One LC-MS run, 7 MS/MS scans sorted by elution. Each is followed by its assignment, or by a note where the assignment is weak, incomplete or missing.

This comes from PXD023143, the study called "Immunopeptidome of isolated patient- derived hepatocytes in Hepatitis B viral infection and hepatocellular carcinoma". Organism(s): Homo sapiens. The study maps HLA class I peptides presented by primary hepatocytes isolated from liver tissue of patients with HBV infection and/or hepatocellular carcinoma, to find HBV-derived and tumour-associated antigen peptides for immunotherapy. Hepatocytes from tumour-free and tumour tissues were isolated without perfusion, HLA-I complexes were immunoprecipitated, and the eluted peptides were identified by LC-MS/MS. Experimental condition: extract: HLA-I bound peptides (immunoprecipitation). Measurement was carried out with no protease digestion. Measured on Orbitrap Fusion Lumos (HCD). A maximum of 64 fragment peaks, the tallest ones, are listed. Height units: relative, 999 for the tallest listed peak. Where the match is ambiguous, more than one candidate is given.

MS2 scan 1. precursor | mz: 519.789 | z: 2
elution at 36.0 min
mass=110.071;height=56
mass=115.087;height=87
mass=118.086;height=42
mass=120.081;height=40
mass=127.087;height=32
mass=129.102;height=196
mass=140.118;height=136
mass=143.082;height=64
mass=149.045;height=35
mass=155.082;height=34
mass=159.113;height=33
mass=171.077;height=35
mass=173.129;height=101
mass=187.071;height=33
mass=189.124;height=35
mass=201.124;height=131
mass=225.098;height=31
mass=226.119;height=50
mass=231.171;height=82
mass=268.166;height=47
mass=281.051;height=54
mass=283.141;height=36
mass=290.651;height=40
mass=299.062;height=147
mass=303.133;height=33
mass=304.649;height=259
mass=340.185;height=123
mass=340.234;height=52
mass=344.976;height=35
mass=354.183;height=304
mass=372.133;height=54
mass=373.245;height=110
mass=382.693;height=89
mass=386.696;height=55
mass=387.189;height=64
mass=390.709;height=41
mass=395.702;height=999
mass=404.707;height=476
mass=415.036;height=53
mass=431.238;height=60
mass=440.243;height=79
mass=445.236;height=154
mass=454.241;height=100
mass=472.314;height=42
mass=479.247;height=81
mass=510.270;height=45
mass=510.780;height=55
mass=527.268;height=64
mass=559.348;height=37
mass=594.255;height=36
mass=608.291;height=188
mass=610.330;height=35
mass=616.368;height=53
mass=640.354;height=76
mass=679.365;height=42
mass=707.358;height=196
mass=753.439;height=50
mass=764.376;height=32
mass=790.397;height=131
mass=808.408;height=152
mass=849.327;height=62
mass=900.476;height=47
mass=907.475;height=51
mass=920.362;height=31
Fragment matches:
231.171,y2 +VL
479.247,b4
608.291,b5 +E
304.649,b5^2
707.358,b6 +V
354.183,b6^2
808.408,b7 +T
404.707,b7^2
907.475,b8 +V
454.241,b8^2
790.397,b7-H2O
395.702,b7-H2O^2
445.236,b8-H2O^2
679.365,a6
510.780,parent-H2O^2
173.129,int. VT-CO
201.124,int. VT
110.071,immonium H
Likeliest peptide: QRGHEVTVL [0.85]

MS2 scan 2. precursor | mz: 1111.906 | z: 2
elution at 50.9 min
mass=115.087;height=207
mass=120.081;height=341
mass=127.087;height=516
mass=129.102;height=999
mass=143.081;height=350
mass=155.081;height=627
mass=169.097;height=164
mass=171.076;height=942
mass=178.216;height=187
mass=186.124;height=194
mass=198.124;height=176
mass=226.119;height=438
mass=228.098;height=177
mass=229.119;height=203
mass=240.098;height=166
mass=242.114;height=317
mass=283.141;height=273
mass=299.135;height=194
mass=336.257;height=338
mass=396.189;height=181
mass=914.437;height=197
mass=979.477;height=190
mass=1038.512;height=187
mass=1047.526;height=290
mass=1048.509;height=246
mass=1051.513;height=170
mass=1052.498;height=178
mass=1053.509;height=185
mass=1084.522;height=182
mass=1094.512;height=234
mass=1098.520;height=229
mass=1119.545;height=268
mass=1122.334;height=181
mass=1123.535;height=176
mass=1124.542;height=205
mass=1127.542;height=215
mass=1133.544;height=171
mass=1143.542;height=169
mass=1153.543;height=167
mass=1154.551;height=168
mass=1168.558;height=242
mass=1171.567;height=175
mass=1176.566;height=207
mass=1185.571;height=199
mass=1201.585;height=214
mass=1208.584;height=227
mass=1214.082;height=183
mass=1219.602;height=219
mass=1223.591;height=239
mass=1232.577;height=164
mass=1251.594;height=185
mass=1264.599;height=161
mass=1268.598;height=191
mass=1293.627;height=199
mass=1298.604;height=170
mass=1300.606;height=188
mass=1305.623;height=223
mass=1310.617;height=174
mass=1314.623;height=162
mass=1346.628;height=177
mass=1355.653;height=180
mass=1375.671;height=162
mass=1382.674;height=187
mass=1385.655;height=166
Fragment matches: none
Likeliest peptide: no confident match

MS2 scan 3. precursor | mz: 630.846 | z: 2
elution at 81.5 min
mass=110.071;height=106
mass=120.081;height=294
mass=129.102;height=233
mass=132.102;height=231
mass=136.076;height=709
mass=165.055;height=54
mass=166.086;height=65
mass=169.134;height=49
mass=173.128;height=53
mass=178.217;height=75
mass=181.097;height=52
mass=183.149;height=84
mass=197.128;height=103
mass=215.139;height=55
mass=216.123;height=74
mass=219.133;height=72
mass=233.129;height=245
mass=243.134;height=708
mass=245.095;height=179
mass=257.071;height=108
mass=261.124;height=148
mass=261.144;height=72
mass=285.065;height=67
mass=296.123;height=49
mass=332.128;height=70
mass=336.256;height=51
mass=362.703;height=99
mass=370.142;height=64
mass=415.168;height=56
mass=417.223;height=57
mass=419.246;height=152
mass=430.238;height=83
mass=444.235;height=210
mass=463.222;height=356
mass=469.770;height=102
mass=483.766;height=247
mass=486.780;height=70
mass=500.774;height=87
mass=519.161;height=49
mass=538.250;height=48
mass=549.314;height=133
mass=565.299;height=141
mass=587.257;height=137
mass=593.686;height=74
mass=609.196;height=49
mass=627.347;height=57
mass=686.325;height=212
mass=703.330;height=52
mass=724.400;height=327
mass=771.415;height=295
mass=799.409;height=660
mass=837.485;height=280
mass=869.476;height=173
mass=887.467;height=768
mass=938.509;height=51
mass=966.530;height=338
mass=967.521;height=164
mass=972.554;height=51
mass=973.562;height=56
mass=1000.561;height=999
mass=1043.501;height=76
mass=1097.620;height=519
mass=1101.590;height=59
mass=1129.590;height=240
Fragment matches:
132.102,y1 +L
261.144,y2 +E
1097.620,y9
549.314,y9^2
261.124,b2 +YP
887.467,b7
444.235,b7^2
500.774,b8^2 +I
1129.590,b9 +E
565.299,b9^2
243.134,y2-H2O
869.476,y7-H2O
233.129,a2
1101.590,a9
724.400,int. PLDRLE
136.076,immonium Y
Likeliest peptide: YPLDRLEIEL [0.85]

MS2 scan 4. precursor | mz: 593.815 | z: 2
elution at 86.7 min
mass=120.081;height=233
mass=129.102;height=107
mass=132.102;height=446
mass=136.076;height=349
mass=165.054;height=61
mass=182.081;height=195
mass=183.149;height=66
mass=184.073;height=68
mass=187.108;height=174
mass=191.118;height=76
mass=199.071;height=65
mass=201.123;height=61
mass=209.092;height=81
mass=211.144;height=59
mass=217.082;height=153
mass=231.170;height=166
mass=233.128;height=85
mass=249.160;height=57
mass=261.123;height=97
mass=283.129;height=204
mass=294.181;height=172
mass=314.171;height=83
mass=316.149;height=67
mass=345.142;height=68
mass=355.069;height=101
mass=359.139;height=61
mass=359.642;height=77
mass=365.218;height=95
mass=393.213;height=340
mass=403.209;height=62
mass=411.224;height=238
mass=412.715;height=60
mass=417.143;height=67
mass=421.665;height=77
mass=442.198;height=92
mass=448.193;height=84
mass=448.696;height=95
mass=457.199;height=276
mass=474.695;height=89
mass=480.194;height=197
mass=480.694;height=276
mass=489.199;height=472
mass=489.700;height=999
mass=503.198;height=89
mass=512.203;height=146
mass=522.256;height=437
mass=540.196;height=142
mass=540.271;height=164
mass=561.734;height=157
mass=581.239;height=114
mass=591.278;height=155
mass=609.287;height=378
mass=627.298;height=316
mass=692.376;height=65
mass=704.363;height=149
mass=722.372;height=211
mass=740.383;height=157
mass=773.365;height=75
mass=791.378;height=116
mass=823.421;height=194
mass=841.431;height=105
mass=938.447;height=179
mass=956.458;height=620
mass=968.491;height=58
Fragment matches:
132.102,y1 +L
231.170,y2 +V
411.224,b4
540.271,b5 +E
627.298,b6 +S
740.383,b7 +I
841.431,b8 +T
956.458,b9 +D
209.092,b2-H2O
393.213,b4-H2O
522.256,b5-H2O
609.287,b6-H2O
722.372,b7-H2O
823.421,b8-H2O
938.447,b9-H2O
314.171,int. LAE
316.149,int. TDV
Likeliest peptide: EPLAESITDVL [0.99]

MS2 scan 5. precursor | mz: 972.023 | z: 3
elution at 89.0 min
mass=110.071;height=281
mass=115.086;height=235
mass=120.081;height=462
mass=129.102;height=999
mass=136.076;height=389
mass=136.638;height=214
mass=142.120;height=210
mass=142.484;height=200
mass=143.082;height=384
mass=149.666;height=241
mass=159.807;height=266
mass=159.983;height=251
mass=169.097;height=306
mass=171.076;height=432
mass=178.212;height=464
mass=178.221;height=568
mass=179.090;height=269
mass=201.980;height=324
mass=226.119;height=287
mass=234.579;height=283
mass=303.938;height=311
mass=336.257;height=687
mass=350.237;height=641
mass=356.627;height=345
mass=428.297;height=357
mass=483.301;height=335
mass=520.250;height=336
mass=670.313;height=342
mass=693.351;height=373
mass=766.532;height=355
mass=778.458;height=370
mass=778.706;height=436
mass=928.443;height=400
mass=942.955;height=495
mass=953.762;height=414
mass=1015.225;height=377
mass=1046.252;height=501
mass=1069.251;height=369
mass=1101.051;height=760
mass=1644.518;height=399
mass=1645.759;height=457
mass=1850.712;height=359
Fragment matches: none
Likeliest peptide: none found

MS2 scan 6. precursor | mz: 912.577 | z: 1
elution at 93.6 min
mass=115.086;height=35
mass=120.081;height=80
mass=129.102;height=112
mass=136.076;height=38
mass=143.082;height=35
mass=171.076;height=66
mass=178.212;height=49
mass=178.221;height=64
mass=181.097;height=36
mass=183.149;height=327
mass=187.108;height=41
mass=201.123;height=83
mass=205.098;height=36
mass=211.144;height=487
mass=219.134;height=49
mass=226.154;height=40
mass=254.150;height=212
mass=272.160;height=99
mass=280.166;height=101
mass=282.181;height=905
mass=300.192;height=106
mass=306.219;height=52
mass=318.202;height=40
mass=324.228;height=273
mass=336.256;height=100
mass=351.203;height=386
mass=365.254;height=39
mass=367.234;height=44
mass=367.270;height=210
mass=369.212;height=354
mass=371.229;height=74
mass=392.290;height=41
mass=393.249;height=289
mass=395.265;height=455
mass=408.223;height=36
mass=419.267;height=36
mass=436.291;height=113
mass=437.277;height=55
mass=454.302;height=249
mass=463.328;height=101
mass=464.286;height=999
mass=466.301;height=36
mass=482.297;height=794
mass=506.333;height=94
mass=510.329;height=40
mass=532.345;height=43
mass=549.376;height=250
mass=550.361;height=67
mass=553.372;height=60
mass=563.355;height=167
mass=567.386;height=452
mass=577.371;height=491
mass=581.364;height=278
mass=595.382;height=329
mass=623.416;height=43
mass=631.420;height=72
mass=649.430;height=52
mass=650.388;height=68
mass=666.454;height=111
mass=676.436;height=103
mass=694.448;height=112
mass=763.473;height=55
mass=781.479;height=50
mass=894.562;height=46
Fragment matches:
219.134,y2 +SI
318.202,y3 +V
211.144,b2 +LP
324.228,b3 +L
395.265,b4 +A
482.297,b5 +S
595.382,b6 +L
694.448,b7 +V
781.479,b8 +S
201.123,y2-H2O
300.192,y3-H2O
464.286,b5-H2O
577.371,b6-H2O
676.436,b7-H2O
763.473,b8-H2O
183.149,a2
367.270,a4
454.302,a5
567.386,a6
666.454,a7
894.562,parent-H2O
187.108,int. VS
254.150,int. LAS-H2O
272.160,int. LAS
282.181,int. PLA
369.212,int. PLAS
371.229,int. ASLV
581.364,int. PLASLV
Likeliest peptide: LPLASLVSI [0.50] / LPLASIVSL [0.50]

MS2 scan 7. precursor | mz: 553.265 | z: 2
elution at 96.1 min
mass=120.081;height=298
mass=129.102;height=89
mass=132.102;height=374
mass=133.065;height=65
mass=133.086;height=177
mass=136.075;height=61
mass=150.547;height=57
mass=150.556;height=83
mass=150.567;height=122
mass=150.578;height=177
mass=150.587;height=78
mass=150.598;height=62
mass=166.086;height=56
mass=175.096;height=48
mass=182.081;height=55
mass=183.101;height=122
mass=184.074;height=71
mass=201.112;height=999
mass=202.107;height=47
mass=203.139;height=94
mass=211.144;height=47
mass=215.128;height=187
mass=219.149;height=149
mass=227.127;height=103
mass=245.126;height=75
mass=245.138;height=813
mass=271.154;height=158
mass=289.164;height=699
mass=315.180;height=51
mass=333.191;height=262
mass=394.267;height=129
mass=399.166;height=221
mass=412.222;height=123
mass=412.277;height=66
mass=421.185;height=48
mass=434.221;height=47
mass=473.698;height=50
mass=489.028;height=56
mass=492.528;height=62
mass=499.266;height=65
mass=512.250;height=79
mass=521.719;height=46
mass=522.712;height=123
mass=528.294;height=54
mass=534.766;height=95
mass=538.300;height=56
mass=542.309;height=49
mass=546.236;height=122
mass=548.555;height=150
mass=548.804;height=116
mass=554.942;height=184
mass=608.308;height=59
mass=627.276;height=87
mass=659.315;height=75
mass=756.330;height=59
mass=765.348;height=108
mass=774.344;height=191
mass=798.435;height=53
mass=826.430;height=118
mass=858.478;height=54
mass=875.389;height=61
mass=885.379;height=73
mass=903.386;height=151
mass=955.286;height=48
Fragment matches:
132.102,y1 +L
203.139,y2 +A
245.126,b2 +FP
546.236,b4 +WD
659.315,b5 +I
774.344,b6 +D
903.386,b7 +E
756.330,b6-H2O
885.379,b7-H2O
875.389,a7
120.081,immonium F
Likeliest peptide: FPWDIDEAL [0.95]